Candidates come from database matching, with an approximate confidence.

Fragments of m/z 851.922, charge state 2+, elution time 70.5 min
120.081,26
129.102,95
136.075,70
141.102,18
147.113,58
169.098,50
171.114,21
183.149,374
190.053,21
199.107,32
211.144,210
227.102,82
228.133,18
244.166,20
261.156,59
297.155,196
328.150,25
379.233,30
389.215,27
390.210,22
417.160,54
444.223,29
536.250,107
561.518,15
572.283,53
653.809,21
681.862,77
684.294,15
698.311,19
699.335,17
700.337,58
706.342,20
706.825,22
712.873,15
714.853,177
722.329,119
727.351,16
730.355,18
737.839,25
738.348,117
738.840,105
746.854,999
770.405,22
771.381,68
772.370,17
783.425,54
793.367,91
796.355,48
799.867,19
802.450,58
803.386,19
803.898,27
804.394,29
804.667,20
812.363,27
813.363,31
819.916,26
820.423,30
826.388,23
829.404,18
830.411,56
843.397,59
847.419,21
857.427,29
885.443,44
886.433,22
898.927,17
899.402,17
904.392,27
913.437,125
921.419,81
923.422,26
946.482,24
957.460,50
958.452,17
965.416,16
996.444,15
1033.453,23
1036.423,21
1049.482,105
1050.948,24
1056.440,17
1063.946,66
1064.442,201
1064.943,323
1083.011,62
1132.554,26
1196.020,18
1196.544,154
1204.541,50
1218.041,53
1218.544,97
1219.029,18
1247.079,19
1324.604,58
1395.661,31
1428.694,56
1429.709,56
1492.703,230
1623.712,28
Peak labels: 120.081 [imm(F)], 129.102 [y1-H2O], 141.102 [int PA-CO], 147.113 [y1], 169.098 [int PA], 183.149 [a2], 211.144 [b2], 261.156 [y2], 297.155 [int PAQ], 379.233 [b4], 389.215 [y3], 444.223 [int PAQF], 536.250 [y4], 572.283 [int PAQFQ], 700.337 [int PAQFQQ], 714.853 [y12-CH4SO²⁺], 722.329 [y5], 738.348 [y12-NH3²⁺], 746.854 [y12²⁺], 793.367 [y6], 857.427 [y7-CH4SO], 904.392 [y7-NH3], 921.419 [y7], 1049.482 [y8], 1132.554 [y9-CH4SO], 1196.544 [y9], 1324.604 [y10], 1395.661 [y11], 1428.694 [y12-CH4SO], 1429.709 [y12-CH4SO+i], 1492.703 [y12]
Best hit: PIPAQFQQAWM[Oxidation]QNK
Probability correct: 0.99
Other contenders: none
Mods: oxidation on M11
Chemical formula: C77H115N21O21S
Calculated monoisotopic mass: 1701.8297 Da
Bonds covered: 12 of 13
Protein match: pre-mRNA 3' end processing protein WDR33 (WDR33, Q9C0J8)
Position in protein: 499-512
Neutral mass: 1701.829 Da

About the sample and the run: Organism: Homo sapiens. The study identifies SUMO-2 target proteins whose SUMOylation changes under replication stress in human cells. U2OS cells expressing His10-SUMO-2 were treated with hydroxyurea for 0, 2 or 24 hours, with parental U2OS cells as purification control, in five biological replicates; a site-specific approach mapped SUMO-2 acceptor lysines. The protease used was trypsin. The method of fragmentation was HCD.